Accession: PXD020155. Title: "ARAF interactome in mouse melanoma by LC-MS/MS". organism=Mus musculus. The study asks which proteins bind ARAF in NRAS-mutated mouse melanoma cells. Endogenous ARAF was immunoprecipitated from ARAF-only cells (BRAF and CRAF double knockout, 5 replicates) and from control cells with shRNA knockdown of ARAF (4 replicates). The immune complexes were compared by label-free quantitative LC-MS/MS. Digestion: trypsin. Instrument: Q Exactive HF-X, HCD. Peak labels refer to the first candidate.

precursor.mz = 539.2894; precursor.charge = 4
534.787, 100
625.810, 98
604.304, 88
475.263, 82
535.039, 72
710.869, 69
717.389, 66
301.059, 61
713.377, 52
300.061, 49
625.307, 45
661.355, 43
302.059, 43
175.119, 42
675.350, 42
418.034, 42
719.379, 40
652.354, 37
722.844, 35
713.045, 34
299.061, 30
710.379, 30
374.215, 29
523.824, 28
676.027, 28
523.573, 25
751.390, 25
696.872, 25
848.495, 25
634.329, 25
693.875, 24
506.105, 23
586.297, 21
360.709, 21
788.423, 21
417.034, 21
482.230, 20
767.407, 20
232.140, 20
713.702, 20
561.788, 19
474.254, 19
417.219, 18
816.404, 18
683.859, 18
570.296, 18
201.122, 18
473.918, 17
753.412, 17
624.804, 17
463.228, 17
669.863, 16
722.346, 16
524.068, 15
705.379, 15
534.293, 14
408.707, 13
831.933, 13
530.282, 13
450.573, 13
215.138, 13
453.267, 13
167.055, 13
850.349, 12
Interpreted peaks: y1 (175.12) | y3 (374.22) | y4 (475.26) | y5 (604.30) | y6 (717.39) | y7 (788.42) | y17^3 (652.35) | y18^3 (676.03) | b10^2 (570.30) | b11^2 (634.33) | b12^2 (683.86) | b13^2 (719.38) | y5-H2O (586.30) | b10-NH3^2 (561.79) | b11-NH3^2 (625.81) | b12-NH3^2 (675.35) | b13-H2O^2 (710.38) | b13-NH3^2 (710.87) | b14-NH3^2 (767.41) | b15-NH3^2 (831.93) | parent-H2O^4 (534.79) | parent-NH3^4 (535.04)
Candidate peptides:
1. QAEAERARQVQVALETAQR | 99%
Modified residues: none
Chemical formula: C88H152N32O31
Theoretical neutral mass: 2153.1301 Da
Cleavages seen: 10 of 18
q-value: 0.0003
From protein: Plectin (Plec, Q9QXS1)
Protein positions: 1699-1717
Protein's organism: Mus musculus